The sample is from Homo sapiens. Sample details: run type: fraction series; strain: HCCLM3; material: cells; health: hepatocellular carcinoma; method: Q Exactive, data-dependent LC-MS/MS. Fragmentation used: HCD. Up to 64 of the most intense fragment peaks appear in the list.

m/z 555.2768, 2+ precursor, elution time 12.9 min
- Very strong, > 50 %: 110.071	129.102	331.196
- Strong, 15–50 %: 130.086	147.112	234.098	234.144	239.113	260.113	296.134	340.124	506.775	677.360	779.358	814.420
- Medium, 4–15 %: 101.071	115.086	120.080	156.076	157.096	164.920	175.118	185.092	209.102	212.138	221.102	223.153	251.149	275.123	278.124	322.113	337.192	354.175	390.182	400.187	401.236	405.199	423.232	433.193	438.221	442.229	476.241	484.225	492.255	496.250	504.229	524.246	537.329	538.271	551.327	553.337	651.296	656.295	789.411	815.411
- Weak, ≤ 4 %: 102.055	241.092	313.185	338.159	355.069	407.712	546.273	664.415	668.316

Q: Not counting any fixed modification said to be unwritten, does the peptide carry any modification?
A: Modifications to report: none.

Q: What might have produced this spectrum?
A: GTHHAFQPSK [99%]

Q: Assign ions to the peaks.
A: 101.07 -> imm. Q; 110.07 -> imm. H; 120.08 -> imm. F; 129.10 -> y1-H2O; 130.09 -> y1-NH3; 147.11 -> y1; 157.10 -> PS-CO internal; 185.09 -> PS internal; 209.10 -> HA internal; 221.10 -> TH-H2O internal; 234.14 -> y2; 239.11 -> TH internal; 275.12 -> HH internal; 278.12 -> b3-H2O; 296.13 -> b3; 313.19 -> y3-H2O; 331.20 -> y3; 390.18 -> b7++; 405.20 -> a4; 407.71 -> y7++; 433.19 -> b4; 442.23 -> y4-NH3; 476.24 -> y8++; 504.23 -> b5; 546.27 -> parent-H2O++; 651.30 -> b6; 677.36 -> y6; 779.36 -> b7; 814.42 -> y7

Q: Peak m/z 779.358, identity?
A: m/z 779.358 is assigned as b7, that is, the first 7 residues (GTHHAFQ), charge 1+.

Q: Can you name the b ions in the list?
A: b3, b4, b5, b6 and b7.

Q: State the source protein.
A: Ubiquitin carboxyl-terminal hydrolase 19 (USP19, O94966), residues 560 to 569.